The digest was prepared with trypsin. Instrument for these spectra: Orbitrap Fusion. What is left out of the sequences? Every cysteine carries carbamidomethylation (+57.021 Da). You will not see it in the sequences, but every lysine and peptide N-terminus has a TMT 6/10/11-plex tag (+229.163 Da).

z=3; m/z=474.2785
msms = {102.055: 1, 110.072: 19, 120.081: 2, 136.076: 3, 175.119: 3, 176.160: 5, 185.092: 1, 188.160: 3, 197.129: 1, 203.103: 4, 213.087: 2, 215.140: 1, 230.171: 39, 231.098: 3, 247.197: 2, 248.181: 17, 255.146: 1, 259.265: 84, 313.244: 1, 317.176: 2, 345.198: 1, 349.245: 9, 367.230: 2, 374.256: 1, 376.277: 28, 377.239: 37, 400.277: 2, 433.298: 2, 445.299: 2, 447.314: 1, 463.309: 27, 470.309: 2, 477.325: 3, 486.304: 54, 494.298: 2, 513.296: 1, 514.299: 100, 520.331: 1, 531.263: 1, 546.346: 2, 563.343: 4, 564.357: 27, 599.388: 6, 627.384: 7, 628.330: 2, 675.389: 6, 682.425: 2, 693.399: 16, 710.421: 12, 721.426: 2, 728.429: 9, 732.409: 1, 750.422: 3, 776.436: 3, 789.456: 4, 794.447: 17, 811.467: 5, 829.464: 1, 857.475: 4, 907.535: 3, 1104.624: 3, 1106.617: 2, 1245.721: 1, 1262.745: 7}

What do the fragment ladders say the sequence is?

Precursor (3+) at m/z 474.2785: neutral mass 1419.814 Da.

The y ions, taken from the C-terminus, build up from water plus a proton (19.018):
y1 376.277: +357.259 = K(+229.16)
y2 463.309: +87.032 = S
y3 564.357: +101.048 = T
y4 693.399: +129.042 = E
y5 794.447: +101.048 = T
y6 907.535: +113.088 = L/I
From the end of the y ladder to the whole peptide (MH+): 513.29 = a gap (could be F + H, after taking off the terminal +229.16, in either order)

In the b series, reading runs from the N-terminus and begins at a proton (1.007):
b1 377.239: +376.232 = F with the terminal +229.16
b2 514.299: +137.060 = H
b3 627.384: +113.085 = L/I
b4 728.429: +101.045 = T
b5 857.475: +129.046 = E
From the final b ion to the full peptide (MH+, water subtracted): 545.34 = a stretch of undetermined residues

The assignment is FHITETSK, and calculation gives its mass as 1419.813 Da. The ladders do not distinguish L from I.

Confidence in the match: secure
Fragment assignments: imm E = 102.055 | imm H = 110.072 | imm F = 120.081 | internal IT-18 = 197.129 | internal TE-28 = 203.103 | internal TE-18 = 213.087 | internal IT = 215.140 | tag ion = 230.171 | internal TE = 231.098 | a1 = 349.245 | y1 = 376.277 | b1 = 377.239 | y2-18 = 445.299 | y2 = 463.309 | a2 = 486.304 | b2 = 514.299 | y3-18 = 546.346 | y3 = 564.357 | a3 = 599.388 | b3 = 627.384 | y4-18 = 675.389 | y4 = 693.399 | b4-18 = 710.421 | b4 = 728.429 | y5-18 = 776.436 | y5 = 794.447 | b5 = 857.475 | y6 = 907.535